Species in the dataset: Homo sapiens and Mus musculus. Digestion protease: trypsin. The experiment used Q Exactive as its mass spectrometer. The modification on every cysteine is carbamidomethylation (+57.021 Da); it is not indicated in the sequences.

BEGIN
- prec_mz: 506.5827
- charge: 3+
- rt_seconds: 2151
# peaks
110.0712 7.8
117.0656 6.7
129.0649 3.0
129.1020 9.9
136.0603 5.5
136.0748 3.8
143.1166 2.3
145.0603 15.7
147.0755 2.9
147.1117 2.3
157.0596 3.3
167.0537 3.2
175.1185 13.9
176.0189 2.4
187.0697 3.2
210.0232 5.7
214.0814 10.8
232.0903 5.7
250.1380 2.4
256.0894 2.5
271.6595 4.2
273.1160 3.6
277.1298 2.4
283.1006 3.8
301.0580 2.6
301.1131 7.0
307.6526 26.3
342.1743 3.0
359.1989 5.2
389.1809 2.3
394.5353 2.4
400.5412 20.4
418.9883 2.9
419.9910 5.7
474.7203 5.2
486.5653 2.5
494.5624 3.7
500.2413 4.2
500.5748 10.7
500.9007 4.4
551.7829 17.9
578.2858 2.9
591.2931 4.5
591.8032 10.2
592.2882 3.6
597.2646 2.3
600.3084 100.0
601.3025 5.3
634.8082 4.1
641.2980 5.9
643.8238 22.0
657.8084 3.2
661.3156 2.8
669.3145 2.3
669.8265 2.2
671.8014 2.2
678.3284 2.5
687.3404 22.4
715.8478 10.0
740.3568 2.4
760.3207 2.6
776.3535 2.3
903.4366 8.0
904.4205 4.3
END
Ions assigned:
a(2) 117.0656
b(2) 145.0603
y(1) 175.1185
b(3)-H2O 214.0814
b(3) 232.0903
y(5)-H2O²⁺ 250.1380
b(4)-H2O 301.1131
y(3)-NH3 342.1743
y(3) 359.1989
y(5)-NH3 500.2413
precursor-H2O³⁺ 500.5748
precursor-NH3³⁺ 500.9007
y(11)²⁺ 551.7829
y(12)²⁺ 600.3084
y(13)²⁺ 643.8238
y(14)-H2O²⁺ 678.3284
y(14)²⁺ 687.3404
y(15)²⁺ 715.8478
y(8) 776.3535
Best hit: SGSSPGLRDGSGTPSR, 99%
Molecular formula: C59H100N22O25
Explained intensity: 55%
Bond coverage: 8 of 15
Order not shown by the fragments: G6-R8, D9-T13, P14-S15